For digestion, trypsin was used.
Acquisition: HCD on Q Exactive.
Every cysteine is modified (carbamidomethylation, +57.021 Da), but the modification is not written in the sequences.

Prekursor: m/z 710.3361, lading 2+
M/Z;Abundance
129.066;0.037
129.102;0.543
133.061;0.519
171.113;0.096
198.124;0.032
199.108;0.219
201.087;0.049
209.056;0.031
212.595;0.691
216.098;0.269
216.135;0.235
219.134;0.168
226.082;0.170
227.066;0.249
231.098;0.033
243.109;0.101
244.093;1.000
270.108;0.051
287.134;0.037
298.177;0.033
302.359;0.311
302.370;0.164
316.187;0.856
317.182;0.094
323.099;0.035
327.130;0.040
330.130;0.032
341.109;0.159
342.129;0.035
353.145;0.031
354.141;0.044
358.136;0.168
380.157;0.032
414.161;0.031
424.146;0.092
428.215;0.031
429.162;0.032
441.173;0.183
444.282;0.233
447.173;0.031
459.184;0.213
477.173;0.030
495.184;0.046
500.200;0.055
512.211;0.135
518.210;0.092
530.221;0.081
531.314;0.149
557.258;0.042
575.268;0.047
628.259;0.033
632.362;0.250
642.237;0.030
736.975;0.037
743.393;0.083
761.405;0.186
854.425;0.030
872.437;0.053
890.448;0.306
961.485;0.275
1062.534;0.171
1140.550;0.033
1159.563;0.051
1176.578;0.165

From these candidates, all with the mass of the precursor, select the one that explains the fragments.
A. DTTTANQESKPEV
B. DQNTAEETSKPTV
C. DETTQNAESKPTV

B fits best. Matched fragment ions of the b and y series: 0 for A, 14 for B and 5 for C.

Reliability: 99%
Peak assignments: internal PT-CO at 171.11, internal SK-H2O at 198.12, internal PT at 199.11, internal AE at 201.09, a2 at 216.10, internal SK at 216.14, y2 at 219.13, b2-H2O at 226.08, b2-NH3 at 227.07, internal ET at 231.10, internal QN at 243.11, b2 at 244.09, internal NTA at 287.13, y3-H2O at 298.18, y3 at 316.19, internal TSK at 317.18, internal AEE at 330.13, b3-NH3 at 341.11, b3 at 358.14, b4-H2O at 441.17, y4 at 444.28, internal EETS at 447.17, b4 at 459.18, b5-H2O at 512.21, b5 at 530.22, y5 at 531.31, y6 at 632.36, b6-NH3 at 642.24, y7-H2O at 743.39, y7 at 761.41, y8-H2O at 872.44, y8 at 890.45, y9 at 961.49, y10 at 1062.53, y11 at 1176.58